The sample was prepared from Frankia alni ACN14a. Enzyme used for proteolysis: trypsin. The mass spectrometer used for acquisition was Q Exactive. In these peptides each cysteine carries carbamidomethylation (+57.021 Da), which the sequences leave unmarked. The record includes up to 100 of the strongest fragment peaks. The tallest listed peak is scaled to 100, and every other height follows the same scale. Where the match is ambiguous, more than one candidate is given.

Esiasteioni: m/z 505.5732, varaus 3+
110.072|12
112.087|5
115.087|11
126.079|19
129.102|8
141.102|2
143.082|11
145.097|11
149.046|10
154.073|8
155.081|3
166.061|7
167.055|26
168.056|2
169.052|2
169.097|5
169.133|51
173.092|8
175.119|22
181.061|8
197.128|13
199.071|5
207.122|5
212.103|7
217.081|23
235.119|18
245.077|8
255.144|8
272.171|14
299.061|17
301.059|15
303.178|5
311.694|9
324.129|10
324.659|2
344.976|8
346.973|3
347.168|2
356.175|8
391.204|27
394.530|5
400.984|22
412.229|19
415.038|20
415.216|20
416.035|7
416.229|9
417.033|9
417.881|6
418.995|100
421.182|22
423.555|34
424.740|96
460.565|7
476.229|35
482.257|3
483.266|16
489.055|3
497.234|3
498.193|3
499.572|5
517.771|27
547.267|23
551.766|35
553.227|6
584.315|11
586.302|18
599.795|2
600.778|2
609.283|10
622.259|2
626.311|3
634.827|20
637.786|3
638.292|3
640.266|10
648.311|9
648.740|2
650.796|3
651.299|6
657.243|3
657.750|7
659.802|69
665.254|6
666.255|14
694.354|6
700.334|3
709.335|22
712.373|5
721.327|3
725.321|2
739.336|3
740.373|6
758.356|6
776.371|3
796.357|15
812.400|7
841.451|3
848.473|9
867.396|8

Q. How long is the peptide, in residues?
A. The peptide has 16 residues.

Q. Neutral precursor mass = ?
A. With 1.00728 as the proton mass, (m/z − 1.00728) × 3 = 1513.698 Da.

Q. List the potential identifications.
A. AATGHDSVGATAGM(+15.99)PR (secure)

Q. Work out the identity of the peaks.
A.
476.229: y4
547.267: y5
175.119: y1
412.229: y4-CH4SO
483.266: y5-CH4SO
796.357: b9
272.171: y2
110.072: immonium H
143.082: b2
584.315: y6-CH4SO
115.087: a2
640.266: b7
648.311: y6
255.144: y2-NH3
867.396: b10
758.356: y8-H2O
499.572: precursor-H2O³⁺
712.373: y8-CH4SO
112.087: immonium R-NH3
776.371: y8
721.327: b8-H2O
739.336: b8
622.259: b7-H2O
324.659: y6²⁺

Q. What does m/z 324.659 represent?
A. Assignment for m/z 324.659: y6²⁺, i.e. the last 6 residues (TAGMPR), charge 2+.

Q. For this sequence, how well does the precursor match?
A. Against the calculated m/z of 505.5721, the error is +2.3 ppm.

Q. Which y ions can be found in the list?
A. y1, y2, y4, y5, y6 and y8.